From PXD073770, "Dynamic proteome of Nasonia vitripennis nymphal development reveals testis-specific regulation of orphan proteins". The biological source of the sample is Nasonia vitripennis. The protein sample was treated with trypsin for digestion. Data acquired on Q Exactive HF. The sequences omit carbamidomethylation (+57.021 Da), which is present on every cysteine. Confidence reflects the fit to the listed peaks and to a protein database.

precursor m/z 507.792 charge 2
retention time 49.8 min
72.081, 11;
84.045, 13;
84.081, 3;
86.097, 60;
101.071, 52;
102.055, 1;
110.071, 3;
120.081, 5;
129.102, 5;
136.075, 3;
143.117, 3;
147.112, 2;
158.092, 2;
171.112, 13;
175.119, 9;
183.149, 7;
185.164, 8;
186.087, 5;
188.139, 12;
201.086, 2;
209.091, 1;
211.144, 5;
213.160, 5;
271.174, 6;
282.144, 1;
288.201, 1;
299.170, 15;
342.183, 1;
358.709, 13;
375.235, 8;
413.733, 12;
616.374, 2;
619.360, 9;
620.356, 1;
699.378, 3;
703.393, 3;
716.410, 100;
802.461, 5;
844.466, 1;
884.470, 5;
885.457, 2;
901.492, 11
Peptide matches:
- IGQPIMSIR (confidence 0.99)
Explained intensity: 83%
Backbone bonds with an ion: 7 of 8
Organism: Nasonia vitripennis
Measured neutral mass: 1013.569 Da
Residues whose order the peaks leave open: I5-M6
Interpreted peaks:
175.119	y1 +R
288.201	y2 +I
375.235	y3 +S
619.360	y5 +IM
716.410	y6 +P
358.709	y6++
844.466	y7 +Q
901.492	y8 +G
171.112	b2 +IG
299.170	b3 +Q
158.092	y1-NH3
699.378	y6-NH3
413.733	y7-H2O++
884.470	y8-NH3
282.144	b3-NH3
143.117	a2
271.174	a3
183.149	int. PI-CO
186.087	int. GQ
211.144	int. PI
342.183	int. PIM
84.045	Q-NH3 immonium
86.097	L/I immonium
101.071	Q immonium